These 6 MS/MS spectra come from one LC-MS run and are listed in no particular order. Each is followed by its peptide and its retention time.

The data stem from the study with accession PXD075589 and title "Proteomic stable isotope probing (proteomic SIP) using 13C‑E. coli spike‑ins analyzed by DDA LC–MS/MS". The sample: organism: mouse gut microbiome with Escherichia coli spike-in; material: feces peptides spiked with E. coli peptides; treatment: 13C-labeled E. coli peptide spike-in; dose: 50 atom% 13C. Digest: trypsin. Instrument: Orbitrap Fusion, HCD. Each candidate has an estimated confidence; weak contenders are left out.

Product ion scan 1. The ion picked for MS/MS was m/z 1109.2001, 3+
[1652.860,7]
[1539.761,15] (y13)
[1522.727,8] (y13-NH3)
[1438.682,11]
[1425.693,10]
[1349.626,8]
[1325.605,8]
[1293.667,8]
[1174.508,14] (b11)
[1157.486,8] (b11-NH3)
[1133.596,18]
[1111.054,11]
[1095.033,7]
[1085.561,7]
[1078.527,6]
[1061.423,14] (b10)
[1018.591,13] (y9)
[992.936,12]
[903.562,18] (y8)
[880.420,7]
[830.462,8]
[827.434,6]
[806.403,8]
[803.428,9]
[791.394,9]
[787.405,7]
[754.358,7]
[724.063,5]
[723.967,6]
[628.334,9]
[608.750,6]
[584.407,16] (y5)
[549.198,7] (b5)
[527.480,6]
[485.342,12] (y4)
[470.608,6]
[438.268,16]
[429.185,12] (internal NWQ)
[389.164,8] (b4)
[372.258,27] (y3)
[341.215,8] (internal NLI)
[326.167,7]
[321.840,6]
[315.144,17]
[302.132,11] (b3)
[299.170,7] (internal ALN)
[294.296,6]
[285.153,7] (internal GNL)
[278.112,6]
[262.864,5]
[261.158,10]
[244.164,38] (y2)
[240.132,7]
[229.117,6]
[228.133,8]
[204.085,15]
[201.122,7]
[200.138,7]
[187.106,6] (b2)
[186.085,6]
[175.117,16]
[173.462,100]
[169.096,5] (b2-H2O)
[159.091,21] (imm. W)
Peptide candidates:
#1 VSDSC[Carbamidomethyl]NNGNLINWQALNYEDN[Deamidated]GYVVIKPK (almost certain)
RT: 69.8 min

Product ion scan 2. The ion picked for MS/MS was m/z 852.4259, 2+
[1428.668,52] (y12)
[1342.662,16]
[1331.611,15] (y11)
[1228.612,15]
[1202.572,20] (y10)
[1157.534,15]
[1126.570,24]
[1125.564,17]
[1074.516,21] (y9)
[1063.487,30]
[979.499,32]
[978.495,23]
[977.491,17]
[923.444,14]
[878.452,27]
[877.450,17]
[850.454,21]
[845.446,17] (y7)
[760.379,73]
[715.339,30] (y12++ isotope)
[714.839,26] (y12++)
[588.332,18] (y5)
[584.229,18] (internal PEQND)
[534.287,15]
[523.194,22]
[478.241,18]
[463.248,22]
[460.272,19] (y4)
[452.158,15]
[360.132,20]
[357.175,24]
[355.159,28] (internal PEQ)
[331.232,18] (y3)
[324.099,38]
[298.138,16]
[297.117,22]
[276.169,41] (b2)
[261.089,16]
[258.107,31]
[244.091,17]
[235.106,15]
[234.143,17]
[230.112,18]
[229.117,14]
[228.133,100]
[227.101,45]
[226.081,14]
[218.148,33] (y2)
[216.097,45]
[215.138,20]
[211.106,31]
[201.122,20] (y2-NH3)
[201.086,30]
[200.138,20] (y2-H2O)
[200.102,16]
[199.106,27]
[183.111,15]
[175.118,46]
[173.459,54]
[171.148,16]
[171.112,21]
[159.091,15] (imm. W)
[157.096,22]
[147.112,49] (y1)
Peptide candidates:
#1 FKPEQNDAWQELAK (almost certain)
RT: 36.8 min

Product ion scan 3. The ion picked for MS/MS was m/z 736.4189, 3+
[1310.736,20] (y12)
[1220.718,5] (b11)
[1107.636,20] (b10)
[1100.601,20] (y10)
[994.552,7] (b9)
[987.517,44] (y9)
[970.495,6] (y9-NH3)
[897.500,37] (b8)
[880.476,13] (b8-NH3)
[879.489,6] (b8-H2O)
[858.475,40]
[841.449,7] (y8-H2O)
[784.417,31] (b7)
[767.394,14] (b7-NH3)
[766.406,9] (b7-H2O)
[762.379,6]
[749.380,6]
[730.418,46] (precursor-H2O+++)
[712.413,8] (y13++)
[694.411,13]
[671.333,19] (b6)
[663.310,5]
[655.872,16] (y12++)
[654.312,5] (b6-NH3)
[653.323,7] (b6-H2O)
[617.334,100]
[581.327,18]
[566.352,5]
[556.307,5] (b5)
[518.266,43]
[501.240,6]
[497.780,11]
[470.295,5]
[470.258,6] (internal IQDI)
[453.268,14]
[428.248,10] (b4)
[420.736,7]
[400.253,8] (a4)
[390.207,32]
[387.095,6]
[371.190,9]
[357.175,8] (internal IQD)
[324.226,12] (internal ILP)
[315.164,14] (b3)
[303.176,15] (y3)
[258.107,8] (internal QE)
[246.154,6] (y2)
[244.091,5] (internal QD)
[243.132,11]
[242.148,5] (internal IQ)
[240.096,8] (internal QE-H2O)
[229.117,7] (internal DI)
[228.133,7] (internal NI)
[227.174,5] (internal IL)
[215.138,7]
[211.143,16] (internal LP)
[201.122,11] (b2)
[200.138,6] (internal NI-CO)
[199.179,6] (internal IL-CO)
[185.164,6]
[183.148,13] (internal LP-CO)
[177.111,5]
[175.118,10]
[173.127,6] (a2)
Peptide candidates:
#1 ISNIQDILPLLQSIVQEGRA (almost certain)
RT: 82.5 min

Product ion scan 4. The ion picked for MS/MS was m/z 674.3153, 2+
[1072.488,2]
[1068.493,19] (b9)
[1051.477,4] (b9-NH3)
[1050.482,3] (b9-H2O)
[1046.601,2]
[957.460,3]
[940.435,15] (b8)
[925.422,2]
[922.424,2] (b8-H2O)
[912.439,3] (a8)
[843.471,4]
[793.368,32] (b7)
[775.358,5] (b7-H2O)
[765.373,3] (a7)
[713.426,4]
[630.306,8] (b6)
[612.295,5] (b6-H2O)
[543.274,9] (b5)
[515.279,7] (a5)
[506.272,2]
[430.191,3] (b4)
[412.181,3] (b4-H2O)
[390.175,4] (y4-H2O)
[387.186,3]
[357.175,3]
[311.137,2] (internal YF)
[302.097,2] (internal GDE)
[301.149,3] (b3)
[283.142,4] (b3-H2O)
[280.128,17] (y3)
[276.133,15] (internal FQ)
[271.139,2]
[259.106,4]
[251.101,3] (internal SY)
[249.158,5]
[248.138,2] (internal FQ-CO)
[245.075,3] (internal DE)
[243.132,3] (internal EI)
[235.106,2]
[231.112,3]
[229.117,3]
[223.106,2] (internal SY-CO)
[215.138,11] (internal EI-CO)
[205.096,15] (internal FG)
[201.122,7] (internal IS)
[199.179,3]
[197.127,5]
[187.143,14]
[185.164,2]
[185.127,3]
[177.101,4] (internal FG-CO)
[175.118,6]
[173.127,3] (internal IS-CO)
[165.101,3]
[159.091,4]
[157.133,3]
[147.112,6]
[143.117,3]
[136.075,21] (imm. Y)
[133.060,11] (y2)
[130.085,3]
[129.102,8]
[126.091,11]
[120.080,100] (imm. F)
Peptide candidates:
#1 KGDEISYFQFGG (almost certain)
RT: 54.3 min

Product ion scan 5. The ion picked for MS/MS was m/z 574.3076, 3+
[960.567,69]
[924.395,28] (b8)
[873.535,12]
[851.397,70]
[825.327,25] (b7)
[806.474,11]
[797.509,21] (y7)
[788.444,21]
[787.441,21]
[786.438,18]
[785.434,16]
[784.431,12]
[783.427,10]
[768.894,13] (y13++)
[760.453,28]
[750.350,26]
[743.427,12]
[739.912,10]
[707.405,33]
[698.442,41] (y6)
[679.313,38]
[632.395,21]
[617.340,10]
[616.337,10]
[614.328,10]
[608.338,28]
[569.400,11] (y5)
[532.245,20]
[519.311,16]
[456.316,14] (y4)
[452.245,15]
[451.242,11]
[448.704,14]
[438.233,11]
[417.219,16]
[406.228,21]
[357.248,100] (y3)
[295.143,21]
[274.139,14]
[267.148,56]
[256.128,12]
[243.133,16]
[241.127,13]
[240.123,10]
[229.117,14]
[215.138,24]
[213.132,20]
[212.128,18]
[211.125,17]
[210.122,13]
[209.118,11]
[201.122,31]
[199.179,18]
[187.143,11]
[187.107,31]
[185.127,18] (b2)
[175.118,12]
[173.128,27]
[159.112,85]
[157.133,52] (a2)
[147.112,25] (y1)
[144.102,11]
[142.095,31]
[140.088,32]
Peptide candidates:
#1 AIC[Carbamidomethyl]NHDNVVEIVPLK (almost certain)
RT: 41.1 min

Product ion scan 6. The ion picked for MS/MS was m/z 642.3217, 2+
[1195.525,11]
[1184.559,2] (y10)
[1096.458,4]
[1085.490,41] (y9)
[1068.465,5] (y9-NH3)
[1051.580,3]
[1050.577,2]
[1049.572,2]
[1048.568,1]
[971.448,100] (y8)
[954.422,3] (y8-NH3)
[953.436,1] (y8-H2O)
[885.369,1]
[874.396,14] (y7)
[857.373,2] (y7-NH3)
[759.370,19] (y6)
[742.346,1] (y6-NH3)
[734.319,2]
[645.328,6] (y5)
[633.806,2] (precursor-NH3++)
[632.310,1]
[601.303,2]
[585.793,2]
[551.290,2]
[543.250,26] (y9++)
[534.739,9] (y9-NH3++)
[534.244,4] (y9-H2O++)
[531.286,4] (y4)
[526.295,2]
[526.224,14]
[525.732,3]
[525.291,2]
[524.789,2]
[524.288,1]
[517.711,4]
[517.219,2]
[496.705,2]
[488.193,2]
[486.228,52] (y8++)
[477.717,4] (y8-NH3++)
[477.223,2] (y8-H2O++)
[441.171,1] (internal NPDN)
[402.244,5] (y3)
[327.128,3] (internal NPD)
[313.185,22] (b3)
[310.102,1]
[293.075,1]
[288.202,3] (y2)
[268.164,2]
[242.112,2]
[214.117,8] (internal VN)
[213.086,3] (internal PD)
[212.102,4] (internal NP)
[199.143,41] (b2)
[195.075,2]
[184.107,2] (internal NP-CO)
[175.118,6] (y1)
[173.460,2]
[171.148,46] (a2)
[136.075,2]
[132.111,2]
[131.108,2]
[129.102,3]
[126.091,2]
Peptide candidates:
#1 VVNPDNNENLR (almost certain)
RT: 13.7 min